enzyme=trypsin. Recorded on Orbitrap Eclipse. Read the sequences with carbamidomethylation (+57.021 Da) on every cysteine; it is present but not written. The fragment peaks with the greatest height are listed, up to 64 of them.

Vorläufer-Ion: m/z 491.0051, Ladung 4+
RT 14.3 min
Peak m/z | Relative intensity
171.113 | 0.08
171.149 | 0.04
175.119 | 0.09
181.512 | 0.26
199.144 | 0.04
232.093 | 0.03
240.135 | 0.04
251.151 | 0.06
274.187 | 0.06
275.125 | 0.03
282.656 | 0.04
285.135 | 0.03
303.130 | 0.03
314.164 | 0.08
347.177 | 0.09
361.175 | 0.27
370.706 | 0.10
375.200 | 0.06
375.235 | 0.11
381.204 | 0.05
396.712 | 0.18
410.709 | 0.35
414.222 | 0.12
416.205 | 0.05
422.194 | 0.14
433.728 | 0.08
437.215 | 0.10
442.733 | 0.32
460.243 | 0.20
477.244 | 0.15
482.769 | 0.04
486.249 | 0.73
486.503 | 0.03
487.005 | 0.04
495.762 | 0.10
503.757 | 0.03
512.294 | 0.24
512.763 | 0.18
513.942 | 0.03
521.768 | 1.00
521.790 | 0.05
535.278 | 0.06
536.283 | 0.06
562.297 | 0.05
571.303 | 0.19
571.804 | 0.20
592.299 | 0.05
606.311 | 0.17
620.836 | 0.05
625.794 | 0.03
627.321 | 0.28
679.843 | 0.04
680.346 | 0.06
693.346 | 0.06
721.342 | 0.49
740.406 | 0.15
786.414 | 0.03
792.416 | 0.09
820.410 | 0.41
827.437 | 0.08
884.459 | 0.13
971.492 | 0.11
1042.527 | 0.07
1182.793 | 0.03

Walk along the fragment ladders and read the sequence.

Precursor neutral mass is 1959.991 Da (m/z 491.0051, charge state 4+).

We read the y series from the C-terminus, starting from water plus a proton (19.018):
y1 175.119: +156.101 = R
y2 274.187: +99.068 = V
y3 375.235: +101.048 = T
y4 512.294: +137.059 = H
y5 627.321: +115.027 = D
y6 740.406: +113.085 = L/I
y7 827.437: +87.031 = S
y8 884.459: +57.022 = G
y9 971.492: +87.033 = S
y10 1042.527: +71.035 = A
MH+ - last y ion: 918.47 = an open gap

From the N-terminus, the b series, with one proton (1.007) as its origin:
b2 285.135: +284.128 = a gap, perhaps F + H
b3 422.194: +137.059 = H
b4 535.278: +113.084 = L/I
b5 592.299: +57.021 = G
b6 721.342: +129.043 = E
b7 820.410: +99.068 = V

b 820.410 plus y 1042.527 differs from the neutral mass plus two protons by 99.07 = V

The steps fix {284.128}HLGEVVASGSLDHTVR, where a mass stands for residues that they leave open. L is written for L/I.

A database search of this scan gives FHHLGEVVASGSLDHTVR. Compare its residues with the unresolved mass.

FH weighs 284.127, for the gap of 284.128.
Whole peptide: calculated 1959.992 Da, measured 1959.991.

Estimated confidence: very high
Peak annotations: 171.113: internal LG, 171.149: internal VV-CO, 175.119: y1+, 199.144: internal VV, 232.093: internal SGS, 251.151: internal HL, 274.187: y2+, 275.125: internal HH, 285.135: b2+, 303.130: internal ASGS, 314.164: y5++, 361.175: b6++, 370.706: y6++, 375.235: y3+, 381.204: y11+++, 410.709: b7++, 414.222: y7++, 422.194: b3+, 433.728: y8-H2O++, 437.215: internal HLGE, 442.733: y8++, 460.243: b8++, 477.244: y9-H2O++, 486.249: y9++, 486.503: precursor-H2O++++, 495.762: b9++, 512.294: y4+, 512.763: y10-H2O++, 513.942: y15+++, 521.768: y10++, 535.278: b4+, 562.297: y11-H2O++, 571.303: y11++, 571.804: y11++ isotope, 592.299: b5+, 620.836: y12++, 627.321: y5+, 693.346: a6+, 721.342: b6+, 740.406: y6+, 792.416: a7+, 820.410: b7+, 827.437: y7+, 884.459: y8+, 971.492: y9+, 1042.527: y10+